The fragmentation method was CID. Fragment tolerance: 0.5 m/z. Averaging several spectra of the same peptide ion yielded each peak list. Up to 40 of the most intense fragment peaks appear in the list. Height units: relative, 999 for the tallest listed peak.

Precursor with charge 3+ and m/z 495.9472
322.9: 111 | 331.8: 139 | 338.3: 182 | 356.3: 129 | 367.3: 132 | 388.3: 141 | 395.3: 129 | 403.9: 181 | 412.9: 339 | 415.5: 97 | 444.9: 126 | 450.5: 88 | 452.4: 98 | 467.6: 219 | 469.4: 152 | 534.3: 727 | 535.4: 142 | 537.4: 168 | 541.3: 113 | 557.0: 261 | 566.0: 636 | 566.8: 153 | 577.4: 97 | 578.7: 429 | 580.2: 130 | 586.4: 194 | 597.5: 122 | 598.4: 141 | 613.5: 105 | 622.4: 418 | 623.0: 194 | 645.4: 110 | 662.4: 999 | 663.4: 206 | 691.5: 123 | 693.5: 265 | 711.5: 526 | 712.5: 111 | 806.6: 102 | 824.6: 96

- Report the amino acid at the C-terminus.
  The residue is lysine (K).

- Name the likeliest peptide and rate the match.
  ELLGGQLLQGAATSK
Probability correct: 99%

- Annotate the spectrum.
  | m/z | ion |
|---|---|
| 331.8 | y7(2+) |
| 338.3 | b3-H2O |
| 356.3 | b3 |
| 388.3 | y8(2+) or y4-H2O |
| 395.3 | b4-H2O |
| 403.9 | b8-H2O(2+) |
| 412.9 | b8(2+) |
| 444.9 | y9(2+) |
| 534.3 | y6 |
| 535.4 | y6 M+1 |
| 537.4 | y11(2+) |
| 566.0 | y12(2+) |
| 598.4 | b6 |
| 622.4 | y13(2+) |
| 645.4 | y7-NH3 |
| 662.4 | y7 |
| 663.4 | y7 M+1 |
| 711.5 | b7 |
| 712.5 | b7 M+1 |
| 824.6 | b8 |